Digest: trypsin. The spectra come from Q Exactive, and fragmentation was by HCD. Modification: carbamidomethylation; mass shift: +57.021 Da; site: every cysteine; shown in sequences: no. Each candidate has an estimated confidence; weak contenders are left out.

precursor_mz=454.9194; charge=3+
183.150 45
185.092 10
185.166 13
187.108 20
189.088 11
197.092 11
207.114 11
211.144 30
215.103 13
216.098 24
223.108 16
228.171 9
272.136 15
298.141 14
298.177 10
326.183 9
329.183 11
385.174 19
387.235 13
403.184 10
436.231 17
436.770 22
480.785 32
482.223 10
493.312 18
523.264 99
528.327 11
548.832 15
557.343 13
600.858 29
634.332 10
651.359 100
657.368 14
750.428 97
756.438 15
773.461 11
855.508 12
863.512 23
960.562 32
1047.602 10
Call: [+26.0157]-TSTSPIVKSFNR
Confidence in the match: moderate, 80%
Measured neutral mass: 1361.736 Da
Annotation: 183.150 (internal PI-CO), 185.092 (internal SP), 187.108 (a2), 189.088 (internal ST), 197.092 (b2-H2O), 211.144 (internal PI), 215.103 (b2), 228.171 (internal VK), 272.136 (y2-NH3), 298.141 (b3-H2O), 298.177 (internal SPI), 326.183 (y5^2+), 385.174 (b4-H2O), 403.184 (b4), 436.231 (y3), 480.785 (y8^2+), 482.223 (b5-H2O), 523.264 (y4), 634.332 (y5-NH3), 651.359 (y5), 750.428 (y6), 863.512 (y7), 960.562 (y8), 1047.602 (y9)